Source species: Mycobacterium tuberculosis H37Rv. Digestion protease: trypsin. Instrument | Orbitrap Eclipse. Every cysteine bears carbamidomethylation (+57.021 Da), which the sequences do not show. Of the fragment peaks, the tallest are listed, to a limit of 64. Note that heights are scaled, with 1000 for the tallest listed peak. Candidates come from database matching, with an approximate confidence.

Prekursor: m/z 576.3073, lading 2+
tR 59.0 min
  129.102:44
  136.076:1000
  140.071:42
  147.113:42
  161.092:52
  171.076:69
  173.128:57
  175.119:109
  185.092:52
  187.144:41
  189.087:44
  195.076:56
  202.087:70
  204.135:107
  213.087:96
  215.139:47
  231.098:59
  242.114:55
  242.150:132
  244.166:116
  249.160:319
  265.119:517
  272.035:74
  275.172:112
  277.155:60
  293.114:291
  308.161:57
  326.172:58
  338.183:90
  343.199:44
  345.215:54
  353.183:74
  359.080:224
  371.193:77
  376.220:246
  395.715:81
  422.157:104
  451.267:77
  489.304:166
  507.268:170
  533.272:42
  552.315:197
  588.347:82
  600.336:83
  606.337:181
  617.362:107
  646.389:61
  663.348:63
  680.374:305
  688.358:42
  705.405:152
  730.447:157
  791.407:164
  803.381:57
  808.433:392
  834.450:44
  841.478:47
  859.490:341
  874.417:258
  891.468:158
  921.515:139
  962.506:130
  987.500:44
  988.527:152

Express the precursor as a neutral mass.
Take the m/z, subtract 1.00728, multiply what remains by 2, and you get 1150.600 Da.

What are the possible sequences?
ETIQQTLYR, high

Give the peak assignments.
136.076 is Imm-Y; 175.119 is y1; 213.087 is b2-H2O; 231.098 is b2; 326.172 is b3-H2O; 338.183 is y2; 343.199 is int. TIQ; 395.715 is y6-H2O++; 451.267 is y3; 552.315 is y4; 663.348 is y5-NH3; 680.374 is y5; 791.407 is y6-NH3; 808.433 is y6; 921.515 is y7
Another precursor seems to contribute: TSAGEVVGFGAR/2 at m/z 575.80, with 189.087 is b2; 507.268 is y5; 606.337 is y6; 705.405 is y7; 834.450 is y8; 891.468 is y9; 962.506 is y10